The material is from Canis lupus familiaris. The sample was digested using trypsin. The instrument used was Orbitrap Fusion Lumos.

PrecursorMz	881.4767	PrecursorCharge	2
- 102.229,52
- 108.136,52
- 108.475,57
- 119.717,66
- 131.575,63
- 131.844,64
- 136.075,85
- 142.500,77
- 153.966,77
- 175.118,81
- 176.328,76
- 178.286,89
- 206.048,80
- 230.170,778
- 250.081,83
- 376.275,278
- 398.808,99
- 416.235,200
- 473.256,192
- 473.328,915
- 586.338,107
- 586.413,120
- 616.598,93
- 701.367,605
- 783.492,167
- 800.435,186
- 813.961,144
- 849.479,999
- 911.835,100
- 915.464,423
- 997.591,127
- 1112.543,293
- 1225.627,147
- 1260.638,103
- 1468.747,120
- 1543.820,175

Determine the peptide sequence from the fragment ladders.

For precursor m/z 881.4767 and charge 2+: neutral mass 1760.939 Da.

For the y series, read from the C-terminus and start from water plus a proton (19.018):
y1 376.275: +357.257 = K(+229.16)
y2 473.328: +97.053 = P
y3 586.413: +113.085 = L/I
Final y -> MH+: 1175.53 = a stretch of undetermined residues

b series from the N-terminal end, starting value H+ (1.007):
b? 416.235: +415.228 = a gap, perhaps W, or A + D, or E + G, after taking off the terminal +229.16
b? 473.256: +57.021 = G
b? 586.338: +113.082 = L/I
b? 701.367: +115.029 = D
b? 800.435: +99.068 = V
b? 915.464: +115.029 = D

The complement of y 586.413 lies 261.08 from b 915.464: a gap, perhaps M(+15.99) + N

Partial sequence: {415.228}GLDVD{261.08}LPK[+229.1629]. L = Leu or Ile.

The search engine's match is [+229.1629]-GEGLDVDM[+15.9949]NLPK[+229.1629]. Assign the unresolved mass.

415.228: [+229.1629]-GE, 415.227 by calculation
261.08: M[+15.9949]N, 261.078 by calculation
Total: 1760.938 Da calculated, 1760.939 Da from the precursor.

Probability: 99%
Annotation: 230.170 (cleaved tag), 376.275 (y1+), 416.235 (b2+), 473.256 (b3+), 473.328 (y2+), 586.338 (b4+), 586.413 (y3+), 701.367 (b5+), 783.492 (y5-CH4SO+), 800.435 (b6+), 849.479 (precursor-CH4SO++), 915.464 (b7+), 997.591 (y7-CH4SO+), 1112.543 (b9-CH4SO+), 1225.627 (b10-CH4SO+)